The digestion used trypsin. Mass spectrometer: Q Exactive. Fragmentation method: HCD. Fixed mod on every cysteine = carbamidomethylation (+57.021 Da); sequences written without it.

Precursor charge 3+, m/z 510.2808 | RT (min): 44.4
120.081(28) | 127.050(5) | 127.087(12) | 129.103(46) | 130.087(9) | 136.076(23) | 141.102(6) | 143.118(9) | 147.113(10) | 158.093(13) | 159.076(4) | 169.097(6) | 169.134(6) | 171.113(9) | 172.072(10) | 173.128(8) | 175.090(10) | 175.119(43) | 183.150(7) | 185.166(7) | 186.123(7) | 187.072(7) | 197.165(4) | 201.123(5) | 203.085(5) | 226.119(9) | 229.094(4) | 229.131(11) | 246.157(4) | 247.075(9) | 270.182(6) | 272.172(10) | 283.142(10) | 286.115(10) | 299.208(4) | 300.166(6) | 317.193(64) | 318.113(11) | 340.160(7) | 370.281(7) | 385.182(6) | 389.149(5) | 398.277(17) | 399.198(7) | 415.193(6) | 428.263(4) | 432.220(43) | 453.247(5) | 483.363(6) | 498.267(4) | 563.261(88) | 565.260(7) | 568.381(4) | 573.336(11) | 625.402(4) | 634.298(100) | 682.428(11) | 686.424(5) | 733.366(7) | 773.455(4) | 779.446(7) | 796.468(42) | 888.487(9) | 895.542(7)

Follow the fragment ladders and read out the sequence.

The 3+ precursor at m/z 510.2808 corresponds to a neutral mass of 1527.821 Da.

We read the y series from the C-terminus, starting from water plus a proton (19.018):
y1 175.119: +156.101 = R
y2 246.157: +71.038 = A
y3 317.193: +71.036 = A
y4 432.220: +115.027 = D
y5 563.261: +131.041 = M
y6 634.298: +71.037 = A
y7 733.366: +99.068 = V
From the final y ion to the full peptide (MH+): 795.46 = a gap that this step does not resolve

b-ion ladder, read starting at the N-terminus, from a single proton (1.007):
b 299.208: +298.201 = a gap that this step does not resolve
b 398.277: +99.069 = V
b 568.381: +170.104 = a gap (could be A + V, or G + L/I, in either order)
b 625.402: +57.021 = G
b 682.428: +57.026 = G
b 796.468: +114.040 = N
b 895.542: +99.074 = V

These steps get as far as <gap 298.201>V<gap 170.104>GGNVAMDAAR, leaving the gaps open.

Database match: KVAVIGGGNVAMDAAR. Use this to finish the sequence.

KVA accounts for the 298.201 gap (calc. 298.200).
IG accounts for the 170.104 gap (calc. 170.106).
Calculated mass 1527.819 Da; observed 1527.821 Da.

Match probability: 0.99
Ion assignments:
634.298	y6
563.261	y5
317.193	y3
175.119	y1
432.220	y4
796.468	b9
398.277	b4
158.093	y1-NH3
318.113	AMD internal
229.131	y2-NH3
682.428	b8
286.115	GGGN internal
175.090	AM-CO internal
172.072	GN internal
171.113	VA internal
247.075	MD internal
143.118	VA-CO internal
895.542	b10
733.366	y7
370.281	a4
779.446	b9-NH3
187.072	DA internal
141.102	b3-H2O²⁺
415.193	y4-NH3
300.166	y3-NH3
270.182	VAV internal
389.149	AMDA internal
203.085	AM internal
568.381	b6
229.094	GGN internal
246.157	y2
299.208	b3
625.402	b7
159.076	DA-CO internal